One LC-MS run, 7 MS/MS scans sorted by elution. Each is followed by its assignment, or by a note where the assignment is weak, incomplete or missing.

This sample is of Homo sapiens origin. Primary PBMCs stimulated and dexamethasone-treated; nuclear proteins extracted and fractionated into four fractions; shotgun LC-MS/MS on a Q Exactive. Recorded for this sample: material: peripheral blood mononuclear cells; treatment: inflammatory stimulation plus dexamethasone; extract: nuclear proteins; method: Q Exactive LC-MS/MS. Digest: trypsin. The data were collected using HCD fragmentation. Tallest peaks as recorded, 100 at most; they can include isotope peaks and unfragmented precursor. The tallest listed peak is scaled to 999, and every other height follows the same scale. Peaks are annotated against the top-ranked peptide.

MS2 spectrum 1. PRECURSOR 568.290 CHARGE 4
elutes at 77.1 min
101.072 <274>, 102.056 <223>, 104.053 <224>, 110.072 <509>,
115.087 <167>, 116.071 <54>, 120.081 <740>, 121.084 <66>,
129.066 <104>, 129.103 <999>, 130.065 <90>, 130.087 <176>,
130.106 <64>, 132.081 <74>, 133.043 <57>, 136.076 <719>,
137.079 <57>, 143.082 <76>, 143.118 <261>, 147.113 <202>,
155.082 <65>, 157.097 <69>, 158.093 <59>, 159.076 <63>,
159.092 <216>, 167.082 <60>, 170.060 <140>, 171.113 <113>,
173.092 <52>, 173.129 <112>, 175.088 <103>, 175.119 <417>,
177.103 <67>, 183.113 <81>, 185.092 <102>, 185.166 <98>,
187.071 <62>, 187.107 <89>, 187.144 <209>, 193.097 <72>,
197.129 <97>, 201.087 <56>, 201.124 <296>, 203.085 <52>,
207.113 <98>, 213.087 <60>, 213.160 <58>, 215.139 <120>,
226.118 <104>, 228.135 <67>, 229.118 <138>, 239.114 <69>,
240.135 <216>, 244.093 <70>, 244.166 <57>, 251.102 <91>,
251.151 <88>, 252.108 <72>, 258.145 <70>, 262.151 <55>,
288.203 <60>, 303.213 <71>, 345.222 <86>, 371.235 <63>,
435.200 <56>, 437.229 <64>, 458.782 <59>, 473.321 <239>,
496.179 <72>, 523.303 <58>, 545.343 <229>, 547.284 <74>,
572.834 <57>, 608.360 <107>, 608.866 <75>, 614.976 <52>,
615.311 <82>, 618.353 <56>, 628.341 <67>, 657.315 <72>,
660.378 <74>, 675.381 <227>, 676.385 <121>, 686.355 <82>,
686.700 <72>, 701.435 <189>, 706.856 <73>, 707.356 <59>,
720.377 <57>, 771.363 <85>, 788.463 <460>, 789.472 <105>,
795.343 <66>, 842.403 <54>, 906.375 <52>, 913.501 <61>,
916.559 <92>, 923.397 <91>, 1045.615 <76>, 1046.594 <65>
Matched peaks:
147.11 → y1+ +K
303.21 → y2+ +R
473.32 → y4+ +GI
675.38 → y6+ +SD
788.46 → y7+ +L
916.56 → y8+ +K
458.78 → y8++
1045.62 → y9+ +E
523.30 → y9++
572.83 → y10++ +V
608.36 → y11++ +A
437.23 → b3+ +WLH
795.34 → b6+ +NED
923.40 → b7+ +Q
129.10 → y1-H2O+
130.09 → y1-NH3+
906.38 → b7-NH3+
496.18 → int HNED
101.07 → imm. Q
102.06 → imm. E
104.05 → imm. M
110.07 → imm. H
159.09 → imm. W
130.11 → y1-H2O+ isotope
608.87 → y11++ isotope
676.39 → y6+ isotope
789.47 → y7+ isotope
Call: WLHNEDQMAVEKLSDGIRK as its M+1 isotope
Confidence: highly likely, 90%
Lower-ranked matches: n/a
Theoretical neutral mass: 2268.1321 Da; Protein: Transaldolase (TALDO1, P37837)

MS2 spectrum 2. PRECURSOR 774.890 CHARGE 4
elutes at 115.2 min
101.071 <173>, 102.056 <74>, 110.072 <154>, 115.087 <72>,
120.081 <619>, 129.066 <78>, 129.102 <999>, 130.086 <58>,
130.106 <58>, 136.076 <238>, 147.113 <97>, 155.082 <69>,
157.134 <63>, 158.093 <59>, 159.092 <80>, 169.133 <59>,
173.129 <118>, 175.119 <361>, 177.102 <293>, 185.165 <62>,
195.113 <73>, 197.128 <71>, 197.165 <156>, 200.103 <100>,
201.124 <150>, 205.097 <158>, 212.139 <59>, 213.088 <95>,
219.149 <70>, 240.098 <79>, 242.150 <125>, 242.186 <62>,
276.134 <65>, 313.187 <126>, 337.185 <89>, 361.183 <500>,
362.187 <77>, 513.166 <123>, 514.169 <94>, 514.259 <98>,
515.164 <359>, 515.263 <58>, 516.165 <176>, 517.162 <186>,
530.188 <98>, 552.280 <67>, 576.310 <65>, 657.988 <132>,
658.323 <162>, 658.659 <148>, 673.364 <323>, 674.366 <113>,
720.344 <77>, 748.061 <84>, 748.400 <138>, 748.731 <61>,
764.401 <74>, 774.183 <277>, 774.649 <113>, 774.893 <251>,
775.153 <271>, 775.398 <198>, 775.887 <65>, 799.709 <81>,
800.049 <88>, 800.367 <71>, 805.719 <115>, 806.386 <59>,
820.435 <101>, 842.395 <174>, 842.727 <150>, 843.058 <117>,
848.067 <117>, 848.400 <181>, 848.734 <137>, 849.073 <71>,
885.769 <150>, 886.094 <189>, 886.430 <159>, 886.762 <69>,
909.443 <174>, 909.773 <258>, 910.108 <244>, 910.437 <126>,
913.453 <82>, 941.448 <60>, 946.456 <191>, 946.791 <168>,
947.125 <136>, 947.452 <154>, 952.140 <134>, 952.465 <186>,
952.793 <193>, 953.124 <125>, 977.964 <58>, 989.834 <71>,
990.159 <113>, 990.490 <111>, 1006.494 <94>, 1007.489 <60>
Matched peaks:
175.12 → y1+ +R
361.18 → y3+ +GE
764.40 → y13++
657.99 → y17+++
848.07 → y22+++
885.77 → y23+++ +L
909.44 → y24+++ +A
952.14 → y25+++ +Q
989.83 → y26+++ +I
242.19 → b2+ +KI
158.09 → y1-NH3+
913.45 → y16-NH3++
977.96 → y17-NH3++
212.14 → b4-H2O++
313.19 → int IQA
514.26 → int RELD
101.07 → imm. Q
102.06 → imm. E
362.19 → y3+ isotope
515.26 → int RELD isotope
658.32 → y17+++ isotope
658.66 → y17+++ 2nd isotope
848.40 → y22+++ isotope
848.73 → y22+++ 2nd isotope
849.07 → y22+++ 3rd isotope
909.77 → y24+++ isotope
910.11 → y24+++ 2nd isotope
910.44 → y24+++ 3rd isotope
Call: KIQALQQQADEAEDRAQGLQRELDGER as its M+1 isotope
Confidence: less likely, 25%
Lower-ranked matches: KIQALQQ[Deamidated]QADEAEDRAQGLQRELDGER [less likely, 15%]; KIQALQQQ[Deamidated]ADEAEDRAQGLQRELDGER [less likely, 15%]; KIQALQ[Deamidated]QQADEAEDRAQGLQRELDGER [less likely, 15%]

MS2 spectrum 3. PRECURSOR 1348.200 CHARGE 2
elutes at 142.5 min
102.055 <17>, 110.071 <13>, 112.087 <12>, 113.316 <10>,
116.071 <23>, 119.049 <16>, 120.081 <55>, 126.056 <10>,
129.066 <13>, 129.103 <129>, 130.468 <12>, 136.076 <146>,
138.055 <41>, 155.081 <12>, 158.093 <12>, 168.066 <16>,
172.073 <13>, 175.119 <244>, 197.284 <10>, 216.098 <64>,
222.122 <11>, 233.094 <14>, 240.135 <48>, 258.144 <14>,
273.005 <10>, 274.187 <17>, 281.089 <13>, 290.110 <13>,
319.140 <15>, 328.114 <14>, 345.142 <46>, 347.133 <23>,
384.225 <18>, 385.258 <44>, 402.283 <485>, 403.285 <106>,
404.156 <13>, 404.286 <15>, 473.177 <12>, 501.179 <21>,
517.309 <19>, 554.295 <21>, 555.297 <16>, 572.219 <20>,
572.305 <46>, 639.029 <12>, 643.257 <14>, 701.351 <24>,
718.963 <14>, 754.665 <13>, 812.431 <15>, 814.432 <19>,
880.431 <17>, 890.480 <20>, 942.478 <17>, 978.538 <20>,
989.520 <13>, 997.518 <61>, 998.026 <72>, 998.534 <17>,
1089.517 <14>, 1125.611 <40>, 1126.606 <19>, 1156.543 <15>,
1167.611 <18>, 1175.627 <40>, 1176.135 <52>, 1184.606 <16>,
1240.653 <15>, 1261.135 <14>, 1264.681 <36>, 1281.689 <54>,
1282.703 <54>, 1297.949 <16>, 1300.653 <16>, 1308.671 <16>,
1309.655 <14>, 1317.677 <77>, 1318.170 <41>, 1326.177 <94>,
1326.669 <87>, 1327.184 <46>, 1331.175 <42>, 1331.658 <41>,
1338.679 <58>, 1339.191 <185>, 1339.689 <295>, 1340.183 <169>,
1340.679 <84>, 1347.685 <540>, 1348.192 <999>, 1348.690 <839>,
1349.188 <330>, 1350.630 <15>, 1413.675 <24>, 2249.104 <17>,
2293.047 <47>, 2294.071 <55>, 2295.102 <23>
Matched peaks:
175.12 → y1+ +R
274.19 → y2+ +V
402.28 → y3+ +K
517.31 → y4+ +D
978.54 → y8+
1125.61 → y9+ +F
1281.69 → y10+ +R
812.43 → y13++ +LND
997.52 → y16++ +LQE
1175.63 → y19++ +KVE
216.10 → b2+ +TN
345.14 → b3+ +E
572.31 → b5+ +KV
701.35 → b6+ +E
814.43 → b7+ +L
942.48 → b8+ +Q
1184.61 → b10+ +EL
1413.68 → b12+ +ND
158.09 → y1-NH3+
385.26 → y3-NH3+
890.48 → y7-NH3+
1264.68 → y10-NH3+
328.11 → b3-NH3+
554.30 → b5-H2O+
1338.68 → precursor-H2O++
1339.19 → precursor-NH3++
240.14 → int EK-H2O
258.14 → int EK
102.06 → imm. E
112.09 → imm. R-NH3
120.08 → imm. F
136.08 → imm. Y
403.29 → y3+ isotope
404.29 → y3+ 2nd isotope
555.30 → b5-H2O+ isotope
998.03 → y16++ isotope
998.53 → y16++ 2nd isotope
1126.61 → y9+ isotope
1176.14 → y19++ isotope
1282.70 → y10+ isotope
1339.69 → precursor-NH3++ isotope
1340.18 → precursor-NH3++ 2nd isotope
1340.68 → precursor-NH3++ 3rd isotope
Call: TNEKVELQELNDRFANYIDKVR as its M+1 isotope
Confidence: highly likely, 90%
Lower-ranked matches: n/a
Theoretical neutral mass: 2693.3773 Da; Protein: Vimentin (VIM, P08670)

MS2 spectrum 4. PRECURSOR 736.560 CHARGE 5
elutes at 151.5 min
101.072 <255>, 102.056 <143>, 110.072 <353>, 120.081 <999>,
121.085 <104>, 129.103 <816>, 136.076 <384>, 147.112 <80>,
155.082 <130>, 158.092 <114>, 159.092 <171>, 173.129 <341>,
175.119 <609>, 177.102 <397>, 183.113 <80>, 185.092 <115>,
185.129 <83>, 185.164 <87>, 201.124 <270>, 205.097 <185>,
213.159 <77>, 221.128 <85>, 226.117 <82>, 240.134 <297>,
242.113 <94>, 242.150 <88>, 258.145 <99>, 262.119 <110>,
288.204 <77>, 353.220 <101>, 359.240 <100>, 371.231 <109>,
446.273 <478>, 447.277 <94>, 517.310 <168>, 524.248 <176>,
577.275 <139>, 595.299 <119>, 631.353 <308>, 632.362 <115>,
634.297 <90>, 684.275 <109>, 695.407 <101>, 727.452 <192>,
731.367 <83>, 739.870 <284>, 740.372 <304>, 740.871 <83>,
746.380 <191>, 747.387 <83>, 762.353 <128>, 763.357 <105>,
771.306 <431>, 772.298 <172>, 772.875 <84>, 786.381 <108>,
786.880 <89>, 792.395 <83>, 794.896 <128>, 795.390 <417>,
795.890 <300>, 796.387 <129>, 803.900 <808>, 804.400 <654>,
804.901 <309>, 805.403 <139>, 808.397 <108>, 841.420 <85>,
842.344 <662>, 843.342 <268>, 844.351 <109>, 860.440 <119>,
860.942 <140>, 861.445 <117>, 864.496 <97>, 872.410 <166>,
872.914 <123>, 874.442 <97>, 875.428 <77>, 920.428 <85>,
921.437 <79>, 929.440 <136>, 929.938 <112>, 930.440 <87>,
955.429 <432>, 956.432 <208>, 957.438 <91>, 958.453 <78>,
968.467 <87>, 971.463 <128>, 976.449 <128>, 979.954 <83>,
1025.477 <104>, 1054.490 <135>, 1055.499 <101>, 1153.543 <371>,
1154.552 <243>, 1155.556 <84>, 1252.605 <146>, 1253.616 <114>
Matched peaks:
175.12 → y1+ +R
359.24 → y3+ +LA
446.27 → y4+ +S
517.31 → y5+ +A
631.35 → y6+ +N
746.38 → y7+ +D
739.87 → y13++
803.90 → y14++ +Q
860.44 → y15++ +L
258.15 → b2+ +EK
371.23 → b3+ +L
872.41 → b14++
929.44 → b15++ +N
979.95 → b16++ +T
1054.49 → b26+++
158.09 → y1-NH3+
794.90 → y14-H2O++
795.39 → y14-NH3++
240.13 → b2-H2O+
353.22 → b3-H2O+
920.43 → b15-H2O++
102.06 → a1+
101.07 → imm. Q
120.08 → imm. F
121.09 → imm. F isotope
447.28 → y4+ isotope
632.36 → y6+ isotope
740.37 → y13++ isotope
740.87 → y13++ 2nd isotope
747.39 → y7+ isotope
795.89 → y14-NH3++ isotope
796.39 → y14-NH3++ 2nd isotope
804.40 → y14++ isotope
804.90 → y14++ 2nd isotope
805.40 → y14++ 3rd isotope
860.94 → y15++ isotope
861.45 → y15++ 2nd isotope
872.91 → b14++ isotope
929.94 → b15++ isotope
930.44 → b15++ 2nd isotope
Call: EKLQEEMLQREEAENTLQSFRQDVDNASLAR as its M+1 isotope
Confidence: about even, 55%
Lower-ranked matches: EKLQEEMLQREEAEN[Deamidated]TLQSFRQDVDNASLAR [less likely, 15%]; EKLQEEMLQREEAENTLQ[Deamidated]SFRQDVDNASLAR [less likely, 10%]; EKLQEEMLQ[Deamidated]REEAENTLQSFRQDVDNASLAR [less likely, 5%]
Protein: Vimentin (VIM, P08670)

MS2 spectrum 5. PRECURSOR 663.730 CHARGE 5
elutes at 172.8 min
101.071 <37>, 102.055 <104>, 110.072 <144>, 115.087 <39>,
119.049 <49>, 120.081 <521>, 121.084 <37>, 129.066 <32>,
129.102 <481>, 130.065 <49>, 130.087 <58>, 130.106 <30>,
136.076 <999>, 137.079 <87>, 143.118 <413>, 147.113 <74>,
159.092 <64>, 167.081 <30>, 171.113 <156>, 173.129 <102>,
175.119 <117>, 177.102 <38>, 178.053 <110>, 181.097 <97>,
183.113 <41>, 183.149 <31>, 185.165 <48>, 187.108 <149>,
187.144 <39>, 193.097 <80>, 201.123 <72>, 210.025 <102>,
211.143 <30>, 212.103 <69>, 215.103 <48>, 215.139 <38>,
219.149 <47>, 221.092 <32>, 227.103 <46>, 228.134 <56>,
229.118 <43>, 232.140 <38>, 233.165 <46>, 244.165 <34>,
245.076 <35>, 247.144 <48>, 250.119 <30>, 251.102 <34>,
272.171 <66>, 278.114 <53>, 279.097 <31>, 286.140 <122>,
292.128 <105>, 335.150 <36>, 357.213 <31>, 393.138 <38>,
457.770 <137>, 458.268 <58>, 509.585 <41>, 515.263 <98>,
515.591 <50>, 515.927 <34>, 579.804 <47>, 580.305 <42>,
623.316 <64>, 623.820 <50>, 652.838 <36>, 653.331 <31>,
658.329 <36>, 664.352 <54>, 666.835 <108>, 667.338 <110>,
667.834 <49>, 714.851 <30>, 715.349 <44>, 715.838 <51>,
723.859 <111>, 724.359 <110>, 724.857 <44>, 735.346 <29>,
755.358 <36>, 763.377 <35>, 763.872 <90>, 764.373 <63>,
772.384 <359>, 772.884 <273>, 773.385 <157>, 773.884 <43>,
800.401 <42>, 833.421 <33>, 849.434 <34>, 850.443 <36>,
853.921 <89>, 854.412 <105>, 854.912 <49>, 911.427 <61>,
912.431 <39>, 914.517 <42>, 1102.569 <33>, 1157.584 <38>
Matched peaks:
175.12 → y1+ +R
232.14 → y2+ +G
457.77 → y7++
579.80 → y9++ +ED
623.32 → y10++ +S
666.84 → y11++ +S
723.86 → y12++ +N
772.38 → y13++ +P
515.26 → y13+++
853.92 → y14++ +Y
911.43 → y15++ +D
171.11 → b2+ +GL
286.14 → b3+ +D
1102.57 → b10+
658.33 → y11-NH3++
714.85 → y12-H2O++
715.35 → y12-NH3++
763.38 → y13-H2O++
763.87 → y13-NH3++
143.12 → a2+
187.11 → int DV-CO
201.12 → int LD-CO
212.10 → int PN
215.10 → int DV
219.15 → int FV-CO
228.13 → int IN
229.12 → int LD
245.08 → int ED
247.14 → int FV
250.12 → int NY-CO
251.10 → int YD-CO
278.11 → int NY
279.10 → int YD
393.14 → int NYD
102.06 → imm. E
110.07 → imm. H
120.08 → imm. F
136.08 → imm. Y
121.08 → imm. F isotope
137.08 → imm. Y isotope
458.27 → y7++ isotope
580.31 → y9++ isotope
623.82 → y10++ isotope
667.34 → y11++ isotope
667.83 → y11++ 2nd isotope
724.36 → y12++ isotope
724.86 → y12++ 2nd isotope
764.37 → y13-NH3++ isotope
772.88 → y13++ isotope
773.39 → y13++ 2nd isotope
773.88 → y13++ 3rd isotope
Call: GLDVEDVKFVINYDYPNSSEDYIHRIGR as its M+1 isotope
Confidence: highly likely, 90%
Lower-ranked matches: n/a
Theoretical neutral mass: 3312.6051 Da; Protein: Probable ATP-dependent RNA helicase DDX5 (DDX5, P17844)

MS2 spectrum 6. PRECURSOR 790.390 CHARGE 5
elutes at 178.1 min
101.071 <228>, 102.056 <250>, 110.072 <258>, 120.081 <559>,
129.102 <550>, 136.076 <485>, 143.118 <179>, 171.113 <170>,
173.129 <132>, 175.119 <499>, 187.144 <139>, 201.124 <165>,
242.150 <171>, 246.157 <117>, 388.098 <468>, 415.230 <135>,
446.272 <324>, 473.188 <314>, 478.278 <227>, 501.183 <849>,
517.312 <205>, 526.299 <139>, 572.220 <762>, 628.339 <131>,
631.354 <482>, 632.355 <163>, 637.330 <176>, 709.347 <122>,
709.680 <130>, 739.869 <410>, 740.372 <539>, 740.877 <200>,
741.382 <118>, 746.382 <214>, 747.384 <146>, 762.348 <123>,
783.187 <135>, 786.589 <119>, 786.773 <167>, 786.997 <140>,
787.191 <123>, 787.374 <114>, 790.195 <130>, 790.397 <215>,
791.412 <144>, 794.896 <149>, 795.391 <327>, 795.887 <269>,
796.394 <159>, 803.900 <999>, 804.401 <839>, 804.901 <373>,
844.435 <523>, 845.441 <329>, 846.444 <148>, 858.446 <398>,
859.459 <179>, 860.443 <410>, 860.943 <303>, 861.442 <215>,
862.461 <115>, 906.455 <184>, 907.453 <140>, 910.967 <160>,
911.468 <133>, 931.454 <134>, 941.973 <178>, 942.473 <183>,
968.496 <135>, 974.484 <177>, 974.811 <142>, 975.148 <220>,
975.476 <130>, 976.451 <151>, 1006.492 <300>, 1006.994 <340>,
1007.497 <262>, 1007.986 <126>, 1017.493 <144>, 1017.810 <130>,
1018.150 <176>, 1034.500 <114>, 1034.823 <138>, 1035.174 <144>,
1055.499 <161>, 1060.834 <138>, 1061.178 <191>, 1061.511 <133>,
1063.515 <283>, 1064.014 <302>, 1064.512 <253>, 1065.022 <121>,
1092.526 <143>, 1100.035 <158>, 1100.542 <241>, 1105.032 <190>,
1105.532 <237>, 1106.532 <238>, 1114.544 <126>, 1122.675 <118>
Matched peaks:
175.12 → y1+ +R
246.16 → y2+ +A
446.27 → y4+ +SL
517.31 → y5+ +A
631.35 → y6+ +N
746.38 → y7+ +D
739.87 → y13++
803.90 → y14++ +Q
860.44 → y15++ +L
910.97 → y16++ +T
1017.81 → y26+++
1060.83 → y27+++ +E
1035.17 → b25+++
1106.53 → b27+++ +VD
794.90 → y14-H2O++
795.39 → y14-NH3++
787.00 → precursor-NH3^5
790.40 → precursor^5
101.07 → imm. Q
102.06 → imm. E
120.08 → imm. F
632.36 → y6+ isotope
740.37 → y13++ isotope
740.88 → y13++ 2nd isotope
741.38 → y13++ 3rd isotope
747.38 → y7+ isotope
795.89 → y14-NH3++ isotope
796.39 → y14-NH3++ 2nd isotope
804.40 → y14++ isotope
804.90 → y14++ 2nd isotope
860.94 → y15++ isotope
861.44 → y15++ 2nd isotope
911.47 → y16++ isotope
1018.15 → y26+++ isotope
Call: LREKLQEEMLQ[Deamidated]REEAENTLQSFRQDVDNASLAR
Confidence: less likely, 30%
Lower-ranked matches: LREKLQ[Deamidated]EEMLQREEAENTLQSFRQDVDNASLAR [less likely, 25%]; LREKLQEEMLQREEAENTLQSFRQDVDNASLAR as its M+1 isotope [less likely, 20%]; LREKLQEEMLQREEAEN[Deamidated]TLQSFRQDVDNASLAR [less likely, 10%]
Protein: Vimentin (VIM, P08670)

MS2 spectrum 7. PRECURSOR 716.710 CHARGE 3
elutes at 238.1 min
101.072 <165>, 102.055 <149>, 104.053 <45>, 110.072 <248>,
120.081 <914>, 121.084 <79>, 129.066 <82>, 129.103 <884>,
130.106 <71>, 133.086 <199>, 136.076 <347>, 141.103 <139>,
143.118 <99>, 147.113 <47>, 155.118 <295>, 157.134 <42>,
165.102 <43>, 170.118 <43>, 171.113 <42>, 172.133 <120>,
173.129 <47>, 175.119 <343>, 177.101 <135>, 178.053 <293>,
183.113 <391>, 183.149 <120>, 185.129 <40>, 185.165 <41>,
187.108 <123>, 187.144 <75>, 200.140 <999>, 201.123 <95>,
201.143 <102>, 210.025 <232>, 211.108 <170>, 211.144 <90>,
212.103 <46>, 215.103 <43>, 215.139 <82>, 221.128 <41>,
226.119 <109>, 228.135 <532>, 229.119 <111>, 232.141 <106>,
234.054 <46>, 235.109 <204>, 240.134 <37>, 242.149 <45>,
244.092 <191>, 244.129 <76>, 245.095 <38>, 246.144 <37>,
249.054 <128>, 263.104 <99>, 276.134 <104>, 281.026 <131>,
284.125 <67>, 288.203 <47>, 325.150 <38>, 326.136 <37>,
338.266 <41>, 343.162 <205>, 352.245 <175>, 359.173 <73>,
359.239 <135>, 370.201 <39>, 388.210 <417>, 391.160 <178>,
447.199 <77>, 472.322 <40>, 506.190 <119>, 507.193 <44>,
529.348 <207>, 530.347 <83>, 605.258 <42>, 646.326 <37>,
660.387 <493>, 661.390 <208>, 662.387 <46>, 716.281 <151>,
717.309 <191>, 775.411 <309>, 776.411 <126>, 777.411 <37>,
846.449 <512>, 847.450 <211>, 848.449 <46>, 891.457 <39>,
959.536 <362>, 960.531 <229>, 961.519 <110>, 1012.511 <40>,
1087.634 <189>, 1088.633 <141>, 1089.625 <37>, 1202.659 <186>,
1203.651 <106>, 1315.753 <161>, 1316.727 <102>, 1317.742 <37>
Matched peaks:
175.12 → y1+ +R
288.20 → y2+ +I
359.24 → y3+ +A
472.32 → y4+ +I
529.35 → y5+ +G
660.39 → y6+ +M
775.41 → y7+ +D
388.21 → y7++
846.45 → y8+ +A
959.54 → y9+ +L
1087.63 → y10+ +K
1202.66 → y11+ +D
1315.75 → y12+ +L
228.14 → b2+ +NL
343.16 → b3+ +D
211.11 → b2-NH3+
325.15 → b3-H2O+
326.14 → b3-NH3+
200.14 → a2+
143.12 → int GI-CO
157.13 → int LA-CO
171.11 → int GI
185.13 → int LA
187.11 → int DV-CO
201.12 → int LD-CO
215.10 → int DV
229.12 → int LD
235.11 → int DF-CO
242.15 → int GIA
244.09 → int QD
244.13 → int DK
263.10 → int DF
276.13 → int FQ
391.16 → int DFQ
506.19 → int DFQD
101.07 → imm. Q
104.05 → imm. M
120.08 → imm. F
121.08 → imm. F isotope
201.14 → a2+ isotope
245.10 → int QD isotope
507.19 → int DFQD isotope
530.35 → y5+ isotope
661.39 → y6+ isotope
662.39 → y6+ 2nd isotope
776.41 → y7+ isotope
777.41 → y7+ 2nd isotope
847.45 → y8+ isotope
848.45 → y8+ 2nd isotope
960.53 → y9+ isotope
1088.63 → y10+ isotope
Call: NLDFQDVLDKLADMGIAIR as its M+1 isotope
Confidence: highly likely, 90%
Lower-ranked matches: n/a
Theoretical neutral mass: 2146.1092 Da; Protein: RNA-splicing ligase RtcB homolog (RTCB, Q9Y3I0)